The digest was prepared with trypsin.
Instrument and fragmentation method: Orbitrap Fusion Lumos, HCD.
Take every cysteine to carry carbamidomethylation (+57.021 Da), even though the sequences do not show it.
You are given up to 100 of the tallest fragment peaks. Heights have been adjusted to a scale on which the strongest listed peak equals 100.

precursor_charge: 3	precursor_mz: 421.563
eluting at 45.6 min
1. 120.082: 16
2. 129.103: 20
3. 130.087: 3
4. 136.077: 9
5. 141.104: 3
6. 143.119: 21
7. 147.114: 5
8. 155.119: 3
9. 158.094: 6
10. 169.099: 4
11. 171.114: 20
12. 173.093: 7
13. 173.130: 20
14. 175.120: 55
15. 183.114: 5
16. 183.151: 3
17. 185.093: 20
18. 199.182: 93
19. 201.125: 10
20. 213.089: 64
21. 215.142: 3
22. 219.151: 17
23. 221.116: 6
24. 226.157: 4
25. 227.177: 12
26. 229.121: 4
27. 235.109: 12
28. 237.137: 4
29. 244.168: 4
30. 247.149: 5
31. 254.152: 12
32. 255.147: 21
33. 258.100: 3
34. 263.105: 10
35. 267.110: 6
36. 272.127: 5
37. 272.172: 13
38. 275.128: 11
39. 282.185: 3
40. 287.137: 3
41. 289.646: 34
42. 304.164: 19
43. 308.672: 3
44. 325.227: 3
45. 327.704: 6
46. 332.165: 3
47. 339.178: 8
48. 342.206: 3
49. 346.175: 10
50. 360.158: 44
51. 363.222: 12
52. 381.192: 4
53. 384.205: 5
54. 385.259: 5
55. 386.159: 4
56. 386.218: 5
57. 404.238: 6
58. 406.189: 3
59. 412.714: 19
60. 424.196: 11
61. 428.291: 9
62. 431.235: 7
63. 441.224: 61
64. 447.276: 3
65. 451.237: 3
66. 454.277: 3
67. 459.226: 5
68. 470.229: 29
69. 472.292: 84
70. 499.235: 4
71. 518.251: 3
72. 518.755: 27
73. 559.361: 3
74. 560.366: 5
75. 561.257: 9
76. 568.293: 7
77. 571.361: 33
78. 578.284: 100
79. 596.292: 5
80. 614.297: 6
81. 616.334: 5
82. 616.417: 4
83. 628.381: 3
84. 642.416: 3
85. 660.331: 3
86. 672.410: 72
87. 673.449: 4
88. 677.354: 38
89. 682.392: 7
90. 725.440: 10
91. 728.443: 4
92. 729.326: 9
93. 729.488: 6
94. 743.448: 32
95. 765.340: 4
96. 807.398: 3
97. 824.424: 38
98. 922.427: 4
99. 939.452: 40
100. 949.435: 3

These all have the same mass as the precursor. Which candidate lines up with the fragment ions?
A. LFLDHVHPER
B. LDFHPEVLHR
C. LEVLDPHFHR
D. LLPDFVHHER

LLPDFVHHER, labeled D. Matched fragment ions of the b and y series: 2 for A, 2 for B, 2 for C and 14 for D.

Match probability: 99%
Interpreted peaks: imm F (120.082) | y1-NH3 (158.094) | y1 (175.120) | internal PD-CO (185.093) | a2 (199.182) | internal PD (213.089) | y3++ (221.116) | b2 (227.177) | internal DF-CO (235.109) | internal VH (237.137) | internal DF (263.105) | internal HE (267.110) | internal HH (275.128) | y2-NH3 (287.137) | y4++ (289.646) | y2 (304.164) | y5++ (339.178) | y8+++ (346.175) | internal PDF (360.158) | internal FVH (384.205) | y6++ (412.714) | y3-NH3 (424.196) | y3 (441.224) | internal PDFV (459.226) | y7++ (470.229) | internal DFVH (499.235) | y8++ (518.755) | y4-NH3 (561.257) | y4 (578.284) | internal PDFVH (596.292) | y5-NH3 (660.331) | y5 (677.354) | y6-NH3 (807.398) | y6 (824.424) | y7-NH3 (922.427) | y7 (939.452)